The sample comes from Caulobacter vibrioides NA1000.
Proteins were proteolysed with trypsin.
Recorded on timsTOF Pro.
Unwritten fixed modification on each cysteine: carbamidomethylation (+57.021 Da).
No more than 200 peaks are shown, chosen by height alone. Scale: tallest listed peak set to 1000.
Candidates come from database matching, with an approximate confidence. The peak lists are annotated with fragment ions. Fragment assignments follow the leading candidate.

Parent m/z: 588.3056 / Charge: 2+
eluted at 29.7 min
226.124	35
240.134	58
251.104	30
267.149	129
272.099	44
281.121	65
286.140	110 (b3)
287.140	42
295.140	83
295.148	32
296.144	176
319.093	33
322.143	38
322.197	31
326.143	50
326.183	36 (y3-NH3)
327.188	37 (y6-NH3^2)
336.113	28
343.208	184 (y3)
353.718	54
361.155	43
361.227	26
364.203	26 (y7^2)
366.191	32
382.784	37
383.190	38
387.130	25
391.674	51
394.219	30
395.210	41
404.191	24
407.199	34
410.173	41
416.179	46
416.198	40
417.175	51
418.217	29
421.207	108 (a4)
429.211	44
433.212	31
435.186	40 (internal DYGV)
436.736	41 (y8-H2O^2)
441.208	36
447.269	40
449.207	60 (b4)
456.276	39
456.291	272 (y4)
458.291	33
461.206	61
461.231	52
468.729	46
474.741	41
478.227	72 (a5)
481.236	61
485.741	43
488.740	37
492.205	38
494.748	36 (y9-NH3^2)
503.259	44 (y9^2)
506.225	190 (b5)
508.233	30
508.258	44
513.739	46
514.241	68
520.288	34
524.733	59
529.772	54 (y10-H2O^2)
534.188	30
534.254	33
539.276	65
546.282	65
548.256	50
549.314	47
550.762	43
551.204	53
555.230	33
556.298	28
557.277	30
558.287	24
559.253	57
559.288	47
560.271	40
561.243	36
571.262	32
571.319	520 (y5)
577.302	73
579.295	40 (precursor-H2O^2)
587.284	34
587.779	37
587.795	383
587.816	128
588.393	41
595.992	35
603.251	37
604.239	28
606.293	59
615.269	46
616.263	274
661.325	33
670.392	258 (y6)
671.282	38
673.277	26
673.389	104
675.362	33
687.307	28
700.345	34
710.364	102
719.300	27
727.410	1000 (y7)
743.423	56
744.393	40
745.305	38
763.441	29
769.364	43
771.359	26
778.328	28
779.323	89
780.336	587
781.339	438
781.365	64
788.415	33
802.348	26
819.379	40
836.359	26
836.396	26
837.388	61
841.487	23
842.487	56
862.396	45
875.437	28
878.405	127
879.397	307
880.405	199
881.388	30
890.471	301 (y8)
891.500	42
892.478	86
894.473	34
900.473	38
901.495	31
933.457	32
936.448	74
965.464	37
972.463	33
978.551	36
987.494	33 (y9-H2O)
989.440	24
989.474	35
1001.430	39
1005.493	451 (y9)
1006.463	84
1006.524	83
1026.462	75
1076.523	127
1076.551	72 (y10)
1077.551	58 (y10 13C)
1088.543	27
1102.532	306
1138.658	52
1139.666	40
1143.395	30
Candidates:
1) VADYGVDIAPR (prob. 99%)
Modifications: none | Formula: C52H82N14O17 | Mass error: -1.4 ppm | Bond coverage: 8 of 10 | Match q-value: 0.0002 | From protein: Electron transfer flavoprotein subunit beta (CCNA_00764, A0A0H3C4K0) | Protein's organism: Caulobacter vibrioides | Peptide ends: one end was not made by the enzyme | Order not shown by the fragments: A9-R11